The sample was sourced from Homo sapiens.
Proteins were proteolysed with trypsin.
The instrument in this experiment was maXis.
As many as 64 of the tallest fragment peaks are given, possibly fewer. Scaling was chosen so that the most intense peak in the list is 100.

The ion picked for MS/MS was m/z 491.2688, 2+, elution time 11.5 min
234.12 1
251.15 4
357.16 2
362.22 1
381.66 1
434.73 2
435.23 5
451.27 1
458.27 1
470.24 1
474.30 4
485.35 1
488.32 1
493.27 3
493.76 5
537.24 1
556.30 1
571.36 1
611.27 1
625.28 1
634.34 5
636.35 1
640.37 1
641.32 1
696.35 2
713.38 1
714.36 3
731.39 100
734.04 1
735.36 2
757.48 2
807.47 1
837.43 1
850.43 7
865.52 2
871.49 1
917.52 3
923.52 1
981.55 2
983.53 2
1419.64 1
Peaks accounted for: 474.30 (y4), 634.34 (y5), 731.39 (y6), 434.73 (y7(2+)), 251.15 (b2), 713.38 (y6-H2O), 714.36 (y6-NH3), 850.43 (y7-H2O), 470.24 (int. PC(cam)VI)
ID: LHPC(cam)VISR (confident)
PTMs: carbamidomethylation on C4
Explained intensity: 71%
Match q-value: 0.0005
Termini: one end was not made by the enzyme